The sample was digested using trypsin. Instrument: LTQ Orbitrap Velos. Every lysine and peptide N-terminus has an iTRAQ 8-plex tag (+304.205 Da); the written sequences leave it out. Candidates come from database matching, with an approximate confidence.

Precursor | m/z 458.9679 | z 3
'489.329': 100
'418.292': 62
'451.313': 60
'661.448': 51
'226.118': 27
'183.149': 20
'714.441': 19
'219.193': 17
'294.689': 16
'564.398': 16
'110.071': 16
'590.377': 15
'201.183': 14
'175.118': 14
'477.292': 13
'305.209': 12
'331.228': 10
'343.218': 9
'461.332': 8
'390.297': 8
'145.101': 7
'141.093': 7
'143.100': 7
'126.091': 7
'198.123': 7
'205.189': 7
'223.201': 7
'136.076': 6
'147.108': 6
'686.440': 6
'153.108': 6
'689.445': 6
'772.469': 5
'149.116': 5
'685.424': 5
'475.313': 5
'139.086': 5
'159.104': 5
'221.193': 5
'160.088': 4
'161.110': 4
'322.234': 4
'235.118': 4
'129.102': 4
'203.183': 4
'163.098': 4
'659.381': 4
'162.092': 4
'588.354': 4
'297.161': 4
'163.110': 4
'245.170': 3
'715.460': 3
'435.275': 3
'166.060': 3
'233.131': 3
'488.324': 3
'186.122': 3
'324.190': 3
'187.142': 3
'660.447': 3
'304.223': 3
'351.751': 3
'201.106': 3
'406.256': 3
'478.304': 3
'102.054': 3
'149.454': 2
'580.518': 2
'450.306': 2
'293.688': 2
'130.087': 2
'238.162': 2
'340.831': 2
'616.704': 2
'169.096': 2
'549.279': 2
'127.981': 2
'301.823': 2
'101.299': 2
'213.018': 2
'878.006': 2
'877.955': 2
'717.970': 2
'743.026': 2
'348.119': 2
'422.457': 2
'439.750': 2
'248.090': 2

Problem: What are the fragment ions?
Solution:
- 451.313: y1
- 564.398: y2
- 661.448: y3
- 331.228: y3 2+
- 418.292: b1
- 489.329: b2
- 714.441: b4
- 390.297: a1
- 461.332: a2
- 686.440: a4
- 169.096: internal AP
- 198.123: internal PQ-CO
- 226.118: internal PQ
- 305.209: tag ion

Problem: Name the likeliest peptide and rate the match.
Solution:
1. LAPQPIK (fairly confident)

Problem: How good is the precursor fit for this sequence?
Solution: Calculated m/z 458.9691 implies an error of -2.7 ppm.